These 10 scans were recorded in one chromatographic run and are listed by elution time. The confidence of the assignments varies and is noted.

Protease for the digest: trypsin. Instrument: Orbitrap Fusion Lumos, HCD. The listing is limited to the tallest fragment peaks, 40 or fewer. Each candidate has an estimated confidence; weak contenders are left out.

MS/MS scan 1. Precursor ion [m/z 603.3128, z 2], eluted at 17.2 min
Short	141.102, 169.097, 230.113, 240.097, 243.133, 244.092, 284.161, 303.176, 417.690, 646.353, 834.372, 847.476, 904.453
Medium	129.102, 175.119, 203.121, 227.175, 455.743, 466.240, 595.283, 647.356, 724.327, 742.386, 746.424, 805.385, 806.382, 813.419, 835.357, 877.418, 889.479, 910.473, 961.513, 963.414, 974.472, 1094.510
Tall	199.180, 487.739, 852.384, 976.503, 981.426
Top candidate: TQSSSNLAELR
Probability correct: 90%
Modifications: none; Molecular formula: C48H84N16O20; Matched intensity: 10%; Backbone bonds with an ion: 3 of 10; Measured neutral mass: 1204.611 Da
Ion assignments:
ion	m/z
y1	175.119
y8	889.479
y9	976.503
b2	230.113

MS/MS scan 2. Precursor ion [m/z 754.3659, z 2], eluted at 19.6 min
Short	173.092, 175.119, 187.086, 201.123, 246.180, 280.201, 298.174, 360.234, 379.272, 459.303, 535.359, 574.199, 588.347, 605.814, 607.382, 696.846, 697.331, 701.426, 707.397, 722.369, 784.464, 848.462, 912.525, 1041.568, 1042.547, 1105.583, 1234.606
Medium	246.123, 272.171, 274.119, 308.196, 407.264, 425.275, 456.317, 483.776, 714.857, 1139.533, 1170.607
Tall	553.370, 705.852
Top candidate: SWEEQM(ox)IEVGRK
Probability correct: 90%
Modifications: oxidation on M6; Molecular formula: C64H102N18O22S; Matched intensity: 18%; Backbone bonds with an ion: 6 of 11; Measured neutral mass: 1506.717 Da
Ion assignments:
ion	m/z
y3	360.234
y4	459.303
y5	588.347
y6	701.426
y7	848.462
y10	1234.606
b2	274.119
y7-CH4SO	784.464
y8-CH4SO	912.525
y9-CH4SO	1041.568
y10-CH4SO	1170.607
a2	246.123

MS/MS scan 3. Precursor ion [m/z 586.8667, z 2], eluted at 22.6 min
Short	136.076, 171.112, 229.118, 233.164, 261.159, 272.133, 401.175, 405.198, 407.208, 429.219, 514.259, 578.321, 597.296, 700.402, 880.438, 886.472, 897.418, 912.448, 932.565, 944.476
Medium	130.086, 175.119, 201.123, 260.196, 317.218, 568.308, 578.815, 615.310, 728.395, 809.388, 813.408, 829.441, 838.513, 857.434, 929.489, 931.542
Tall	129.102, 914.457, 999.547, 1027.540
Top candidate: KITEAIGIISK
Probability correct: 60%
Measured neutral mass: 1171.719 Da
Ion assignments:
ion	m/z
y9	931.542
y1-H2O	129.102
y1-NH3	130.086
Apparently also in the isolation window: RDELTLEGIK/2 at m/z 587.33, with y2 260.196, b2 272.133, y3 317.218, b3 401.175, b4 514.259, b5 615.310, b6 728.395, b7 857.434, b8 914.457, b9 1027.540

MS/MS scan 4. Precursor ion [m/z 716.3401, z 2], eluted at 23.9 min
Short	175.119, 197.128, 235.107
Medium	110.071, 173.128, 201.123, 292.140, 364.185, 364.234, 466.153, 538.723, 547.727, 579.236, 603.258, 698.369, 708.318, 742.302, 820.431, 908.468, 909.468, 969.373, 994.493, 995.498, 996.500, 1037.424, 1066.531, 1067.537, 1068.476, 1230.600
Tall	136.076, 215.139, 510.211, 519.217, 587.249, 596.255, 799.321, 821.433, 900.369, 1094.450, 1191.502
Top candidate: M(ox)MVQDLHSALDR
Probability correct: 35%
Not ruled out: MM(ox)VQDLHSALDR (prob. 20%); EMPPLRGGDDTSR with an M+1 precursor (prob. 5%)
Measured neutral mass: 1430.666 Da
Ion assignments under the best match:
ion	m/z
y1	175.119
y6	698.369
y8-H2O	908.468
immonium H	110.071

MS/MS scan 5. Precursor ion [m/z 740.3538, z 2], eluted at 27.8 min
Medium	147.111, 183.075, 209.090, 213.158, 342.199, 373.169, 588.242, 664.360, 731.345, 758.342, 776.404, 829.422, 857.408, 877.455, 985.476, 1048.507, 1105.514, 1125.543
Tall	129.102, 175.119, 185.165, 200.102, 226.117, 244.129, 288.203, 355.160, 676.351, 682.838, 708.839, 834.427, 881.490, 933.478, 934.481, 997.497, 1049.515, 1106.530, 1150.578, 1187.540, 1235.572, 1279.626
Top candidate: DRAEMTWGGLSTR
Probability correct: 90%
Modifications: none; Molecular formula: C61H98N20O21S; Matched intensity: 15%; Backbone bonds with an ion: 4 of 12; Measured neutral mass: 1478.693 Da
Ion assignments:
ion	m/z
y1	175.119
y7	776.404
y8	877.455
y12(2+)	682.838
p-H2O(2+)	731.345

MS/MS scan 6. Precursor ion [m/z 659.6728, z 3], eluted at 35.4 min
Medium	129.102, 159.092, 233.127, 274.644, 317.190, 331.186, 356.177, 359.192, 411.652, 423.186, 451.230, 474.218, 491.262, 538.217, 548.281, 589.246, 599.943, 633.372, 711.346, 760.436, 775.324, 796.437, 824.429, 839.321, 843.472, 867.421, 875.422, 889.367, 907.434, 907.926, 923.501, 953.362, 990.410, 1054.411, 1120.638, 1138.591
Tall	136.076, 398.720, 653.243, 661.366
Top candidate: YQKAGLYSDVYKTTDPK
Probability correct: 90%
Modifications: none; Molecular formula: C90H137N21O29; Matched intensity: 37%; Backbone bonds with an ion: 6 of 16; Measured neutral mass: 1975.997 Da
Ion assignments:
ion	m/z
y3	359.192
b4	491.262
b5	548.281
b5(2+)	274.644
b6	661.366
b6(2+)	331.186
b7	824.429
b15(2+)	867.421
y1-H2O	129.102
b16-NH3(2+)	907.434
a6	633.372
a7	796.437
immonium Y	136.076
Apparently also in the isolation window: YPIEHGIITNWDDM(ox)EK/3 at m/z 659.64, with y4 538.217, y5 653.243, y6 839.321, b8 923.501, y7 953.362, y8 1054.411, b10 1138.591

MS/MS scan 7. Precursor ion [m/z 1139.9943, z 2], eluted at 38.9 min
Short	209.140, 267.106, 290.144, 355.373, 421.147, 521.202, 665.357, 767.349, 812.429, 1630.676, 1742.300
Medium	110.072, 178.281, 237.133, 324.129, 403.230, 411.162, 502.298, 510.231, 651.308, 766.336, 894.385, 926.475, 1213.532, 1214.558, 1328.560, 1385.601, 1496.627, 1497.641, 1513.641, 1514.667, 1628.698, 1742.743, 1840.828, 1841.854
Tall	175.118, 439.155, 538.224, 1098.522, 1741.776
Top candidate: DGEHVIDQGDDGDNFYVIDR
Probability correct: 99%
Modifications: none; Molecular formula: C96H139N27O38; Matched intensity: 86%; Backbone bonds with an ion: 15 of 19; Measured neutral mass: 2277.974 Da
Ion assignments:
ion	m/z
y1	175.118
y2	290.144
y3	403.230
y4	502.298
y5	665.357
y6	812.429
y7	926.475
y9	1098.522
y10	1213.532
y11	1328.560
y12	1385.601
y13	1513.641
y14	1628.698
y15	1741.776
y16	1840.828
b4	439.155
b5	538.224
b6	651.308
b7	766.336
b8	894.385
y13-NH3	1496.627
b4-H2O	421.147
a4	411.162
a5	510.231
internal HV-CO	209.140
internal HV	237.133
internal EH	267.106
internal GEH	324.129
immonium H	110.072
y13-NH3 M+1	1497.641

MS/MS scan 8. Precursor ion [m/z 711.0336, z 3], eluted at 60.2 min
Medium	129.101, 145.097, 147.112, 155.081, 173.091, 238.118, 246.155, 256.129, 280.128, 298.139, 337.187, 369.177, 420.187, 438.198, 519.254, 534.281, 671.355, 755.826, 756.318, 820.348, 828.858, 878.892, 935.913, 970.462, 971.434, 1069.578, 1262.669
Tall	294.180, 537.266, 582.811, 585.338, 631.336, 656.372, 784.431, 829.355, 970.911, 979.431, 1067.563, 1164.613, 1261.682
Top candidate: (ac)-GTPASVVSEPPPWQAPIEAR
Probability correct: 90%
Modifications: acetylation on the N-terminus; Molecular formula: C96H147N25O30; Matched intensity: 56%; Backbone bonds with an ion: 9 of 19; Measured neutral mass: 2130.079 Da
Ion assignments:
ion	m/z
y2	246.155
y5	585.338
y6	656.372
y7	784.431
y9	1067.563
y9(2+)	534.281
y10	1164.613
y10(2+)	582.811
y11	1261.682
y11(2+)	631.336
b3	298.139
b4	369.177
b3-H2O	280.128
b5-H2O	438.198
b6-H2O	537.266
a2	173.091
internal PAS-H2O	238.118
internal PAS	256.129

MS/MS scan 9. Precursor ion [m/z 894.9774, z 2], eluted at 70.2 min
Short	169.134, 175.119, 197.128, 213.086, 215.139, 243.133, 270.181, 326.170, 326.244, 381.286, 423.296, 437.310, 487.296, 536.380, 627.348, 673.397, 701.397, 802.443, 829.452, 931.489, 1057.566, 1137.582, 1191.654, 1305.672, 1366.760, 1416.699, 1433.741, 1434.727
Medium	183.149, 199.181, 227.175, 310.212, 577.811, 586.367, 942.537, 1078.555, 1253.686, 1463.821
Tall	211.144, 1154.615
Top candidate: IEIQNIFEEAQSLVR
Probability correct: 90%
Modifications: none; Molecular formula: C79H129N21O26; Matched intensity: 14%; Backbone bonds with an ion: 9 of 14; Measured neutral mass: 1787.940 Da
Ion assignments:
ion	m/z
y1	175.119
y6	673.397
y7	802.443
y8	931.489
y9	1078.555
y10	1191.654
y11	1305.672
y12	1433.741
b2	243.133
y12-NH3	1416.699
a2	215.139
Apparently also in the isolation window: LLVPLVPDLQDVAQLR/2 at m/z 895.03, with b2 227.175, b3 326.244, b4 423.296, y4 487.296, b5 536.380, y5 586.367, y6 701.397, y7 829.452, y8 942.537, y9 1057.566, y10 1154.615, y11 1253.686, y13 1463.821

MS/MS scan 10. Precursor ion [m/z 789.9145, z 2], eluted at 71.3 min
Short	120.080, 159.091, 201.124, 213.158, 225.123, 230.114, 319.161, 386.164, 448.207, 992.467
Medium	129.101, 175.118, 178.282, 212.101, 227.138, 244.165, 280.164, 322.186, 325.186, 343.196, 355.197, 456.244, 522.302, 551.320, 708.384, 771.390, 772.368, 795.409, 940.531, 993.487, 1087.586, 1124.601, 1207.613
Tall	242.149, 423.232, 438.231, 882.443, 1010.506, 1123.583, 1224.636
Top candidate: (ac)-ALQTLQSSWVTFR
Probability correct: 99%
Modifications: acetylation on the N-terminus; Molecular formula: C72H111N19O21; Matched intensity: 83%; Backbone bonds with an ion: 11 of 12; Measured neutral mass: 1577.814 Da
Ion assignments:
ion	m/z
y1	175.118
y2	322.186
y3	423.232
y4	522.302
y5	708.384
y6	795.409
y7	882.443
y8	1010.506
y9	1123.583
y10	1224.636
b2	227.138
b3	355.197
b4	456.244
y8-NH3	993.487
y10-NH3	1207.613
b4-H2O	438.231
b5-H2O	551.320
internal VT	201.124
internal QT-H2O	212.101
internal QT	230.114
internal LQ	242.149
internal LQT-H2O	325.186
internal LQT	343.196
immonium F	120.080
immonium W	159.091